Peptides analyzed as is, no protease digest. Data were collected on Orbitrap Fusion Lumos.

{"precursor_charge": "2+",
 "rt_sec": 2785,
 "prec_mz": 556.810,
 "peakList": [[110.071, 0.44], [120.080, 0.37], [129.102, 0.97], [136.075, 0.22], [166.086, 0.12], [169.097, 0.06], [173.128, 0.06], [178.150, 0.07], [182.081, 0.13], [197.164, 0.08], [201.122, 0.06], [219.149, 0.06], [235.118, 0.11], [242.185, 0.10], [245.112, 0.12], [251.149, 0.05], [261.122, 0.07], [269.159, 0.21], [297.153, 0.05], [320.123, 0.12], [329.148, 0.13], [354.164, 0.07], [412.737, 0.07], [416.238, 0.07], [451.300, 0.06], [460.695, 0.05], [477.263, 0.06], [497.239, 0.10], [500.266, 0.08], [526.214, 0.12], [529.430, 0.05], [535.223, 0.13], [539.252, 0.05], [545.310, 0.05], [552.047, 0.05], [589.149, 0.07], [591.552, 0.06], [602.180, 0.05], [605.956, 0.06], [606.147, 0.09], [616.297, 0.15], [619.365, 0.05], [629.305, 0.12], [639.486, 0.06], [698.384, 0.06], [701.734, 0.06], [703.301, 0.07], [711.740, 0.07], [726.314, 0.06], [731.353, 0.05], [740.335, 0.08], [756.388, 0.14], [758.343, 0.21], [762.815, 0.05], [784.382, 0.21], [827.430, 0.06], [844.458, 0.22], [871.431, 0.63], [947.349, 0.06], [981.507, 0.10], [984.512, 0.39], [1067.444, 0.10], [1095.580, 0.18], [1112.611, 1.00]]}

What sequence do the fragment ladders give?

The precursor at m/z 556.810, charge 2+, has a neutral mass of 1111.605 Da.

Series: y; read from: C-terminus; start: water plus a proton (19.018):
y2 269.159: +250.141 = a gap, perhaps H + L/I
y? 629.305: +360.146 = a gap that this step does not resolve
y? 758.343: +129.038 = E
y? 871.431: +113.088 = L/I
y? 984.512: +113.081 = L/I
Last y ion to MH+: 128.10 = K

b-ion series, N-terminus onward, starting at 1.007 (a proton):
b2 242.185: +241.178 = a gap, perhaps K + L/I
b? 844.458: +602.273 = a gap that this step does not resolve
b? 981.507: +137.049 = H
Going from the last b ion to the whole peptide (MH+ minus water): 113.10 = L/I

The steps fix KLLE[gap 360.146]HL, where a mass stands for residues that they leave open. Read L as L or I.

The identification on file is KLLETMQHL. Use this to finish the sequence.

The gap of 360.146 is TMQ, calculated 360.147.
Total: 1111.606 Da calculated, 1111.605 Da from the precursor.

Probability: 0.99
Explained peaks: {"110.07": "imm H", "242.19": "b(2)", "251.15": "y(2)-H2O", "269.16": "y(2)", "629.31": "y(5)", "698.38": "b(6)-H2O", "740.34": "y(6)-H2O", "758.34": "y(6)", "827.43": "b(7)-NH3", "844.46": "b(7)", "871.43": "y(7)", "981.51": "b(8)", "984.51": "y(8)", "1112.61": "parent"}